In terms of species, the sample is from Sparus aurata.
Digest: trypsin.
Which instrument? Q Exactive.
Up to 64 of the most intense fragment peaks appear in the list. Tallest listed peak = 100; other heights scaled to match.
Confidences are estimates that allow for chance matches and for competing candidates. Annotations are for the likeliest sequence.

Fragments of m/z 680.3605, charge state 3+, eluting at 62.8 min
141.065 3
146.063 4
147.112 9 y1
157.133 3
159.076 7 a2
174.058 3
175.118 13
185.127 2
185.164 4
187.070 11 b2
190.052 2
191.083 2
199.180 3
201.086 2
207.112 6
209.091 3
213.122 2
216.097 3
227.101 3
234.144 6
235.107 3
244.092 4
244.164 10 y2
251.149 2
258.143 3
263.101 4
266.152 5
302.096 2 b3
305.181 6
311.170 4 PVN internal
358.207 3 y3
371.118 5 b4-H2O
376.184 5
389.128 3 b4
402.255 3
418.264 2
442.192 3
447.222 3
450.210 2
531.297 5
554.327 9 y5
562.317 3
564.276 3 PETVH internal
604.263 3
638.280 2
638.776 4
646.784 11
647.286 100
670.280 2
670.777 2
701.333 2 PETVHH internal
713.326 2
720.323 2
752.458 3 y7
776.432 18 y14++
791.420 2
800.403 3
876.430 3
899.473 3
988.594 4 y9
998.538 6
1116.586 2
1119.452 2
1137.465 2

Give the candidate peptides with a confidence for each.
GEDSVPETVHHVVVPVNPK (very likely, 90%)